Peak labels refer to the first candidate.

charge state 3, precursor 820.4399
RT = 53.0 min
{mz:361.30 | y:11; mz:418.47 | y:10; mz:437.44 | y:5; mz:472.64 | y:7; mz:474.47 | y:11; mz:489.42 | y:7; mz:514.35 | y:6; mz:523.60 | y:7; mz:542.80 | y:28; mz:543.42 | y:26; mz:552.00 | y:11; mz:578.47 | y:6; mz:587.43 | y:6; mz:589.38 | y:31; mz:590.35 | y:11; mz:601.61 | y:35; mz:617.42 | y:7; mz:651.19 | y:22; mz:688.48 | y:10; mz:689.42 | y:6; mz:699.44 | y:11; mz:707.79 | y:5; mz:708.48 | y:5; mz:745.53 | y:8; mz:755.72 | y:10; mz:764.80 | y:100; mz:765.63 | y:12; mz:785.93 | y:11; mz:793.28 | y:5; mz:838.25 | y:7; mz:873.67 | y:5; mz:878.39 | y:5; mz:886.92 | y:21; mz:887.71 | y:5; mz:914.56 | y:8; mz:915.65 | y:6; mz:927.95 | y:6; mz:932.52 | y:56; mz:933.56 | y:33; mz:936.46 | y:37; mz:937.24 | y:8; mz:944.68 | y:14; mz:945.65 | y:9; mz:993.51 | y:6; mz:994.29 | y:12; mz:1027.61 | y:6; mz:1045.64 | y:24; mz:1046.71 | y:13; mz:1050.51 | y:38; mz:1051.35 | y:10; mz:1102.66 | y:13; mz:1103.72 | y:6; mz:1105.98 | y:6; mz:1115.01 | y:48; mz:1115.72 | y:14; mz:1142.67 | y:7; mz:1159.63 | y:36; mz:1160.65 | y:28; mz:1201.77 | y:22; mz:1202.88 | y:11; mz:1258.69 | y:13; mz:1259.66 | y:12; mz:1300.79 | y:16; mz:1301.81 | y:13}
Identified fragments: {"361.30": "y3", "474.47": "y4", "589.38": "y5", "688.48": "y6", "932.52": "y8", "1159.63": "y10", "1258.69": "y11", "418.47": "b1", "489.42": "b2", "617.42": "b3", "745.53": "b4", "873.67": "b6", "944.68": "b7", "1102.66": "b9", "552.00": "b9²⁺", "1201.77": "b10", "601.61": "b10²⁺", "1300.79": "b11", "651.19": "b11²⁺", "764.80": "b13²⁺", "886.92": "b15²⁺", "936.46": "b16²⁺", "993.51": "b17²⁺", "1050.51": "b18²⁺", "1115.01": "b19²⁺", "914.56": "y8-H2O", "755.72": "b13-H2O²⁺", "1045.64": "b8 or y9", "590.35": "y5 13C", "933.56": "y8 13C", "945.65": "b7 13C", "1103.72": "b9 13C", "1160.65": "y10 13C", "1202.88": "b10 13C", "1259.66": "y11 13C", "1301.81": "b11 13C"}
Interpretation: (+304.21)-LAQQAGATGVVNIDEVDLEGR
Reliability: confident, 99%
Modifications: an iTRAQ 8-plex tag on the N-terminus | Chemical formula: C97[13C]7H175N30[15N]O37 | Monoisotopic mass: 2458.2970 Da | Bonds covered: 15 of 20 | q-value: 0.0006 | From protein: Lamin B2 (Lmnb2, D3ZLC1) | Precursor neutral mass: 2458.298 Da | Stretches of unproven order: A5-G6, T8-G9, N12-I13, D14-E15, G20-R21

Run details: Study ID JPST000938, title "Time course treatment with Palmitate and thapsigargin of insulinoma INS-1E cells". Sample from Rattus rattus. Conditions of this sample: material: INS-1E insulinoma cells; strain: INS-1E. Protease: trypsin. The instrument was LTQ Orbitrap Velos, and the fragmentation method was CID. Fragment tolerance: 0.5 m/z.